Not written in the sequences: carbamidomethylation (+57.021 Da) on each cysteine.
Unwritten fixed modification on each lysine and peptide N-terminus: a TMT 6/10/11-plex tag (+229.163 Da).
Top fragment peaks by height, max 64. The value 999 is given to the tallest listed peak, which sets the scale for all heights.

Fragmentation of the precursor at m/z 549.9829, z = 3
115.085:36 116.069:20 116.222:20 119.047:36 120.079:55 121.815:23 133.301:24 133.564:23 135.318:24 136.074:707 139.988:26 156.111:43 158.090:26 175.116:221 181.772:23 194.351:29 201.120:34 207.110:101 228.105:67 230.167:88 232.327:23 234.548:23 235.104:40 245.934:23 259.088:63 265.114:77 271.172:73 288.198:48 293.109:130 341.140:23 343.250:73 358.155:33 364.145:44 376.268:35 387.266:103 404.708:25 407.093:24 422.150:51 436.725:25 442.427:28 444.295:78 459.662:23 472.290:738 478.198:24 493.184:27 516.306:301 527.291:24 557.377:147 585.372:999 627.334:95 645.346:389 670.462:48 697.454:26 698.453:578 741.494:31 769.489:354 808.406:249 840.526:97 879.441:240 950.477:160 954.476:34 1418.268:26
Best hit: LELLAAYEEVIR (secure)
Mods: only the fixed ones
Mass error: -10.8 ppm
Share of listed intensity explained: 88%
Backbone bonds with an ion: 11 of 11
Precursor neutral mass: 1646.927 Da
Labelled peaks:
175.116,y1
288.198,y2
387.266,y3
516.306,y4
645.346,y5
808.406,y6
404.708,y6^2
879.441,y7
950.477,y8
343.250,b1
472.290,b2
585.372,b3
698.453,b4
769.489,b5
840.526,b6
158.090,y1-NH3
271.172,y2-NH3
627.334,y5-H2O
444.295,a2
557.377,a3
670.462,a4
741.494,a5
207.110,int. AY-CO
235.104,int. AY
259.088,int. EE
265.114,int. YE-CO
293.109,int. YE
358.155,int. EEV
364.145,int. AYE
422.150,int. YEE
493.184,int. AYEE
136.074,imm(Y)
230.167,cleaved tag

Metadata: Sample organism: Mus musculus. Conditions of this sample: run type: fraction series; material: striatum; mixed conditions: vehicle + L-dopa and sitagliptin + L-dopa; fraction: fraction 07. Digestion enzyme: trypsin. The peptide ions were fragmented by HCD; the mass spectrometer was Orbitrap Exploris 240.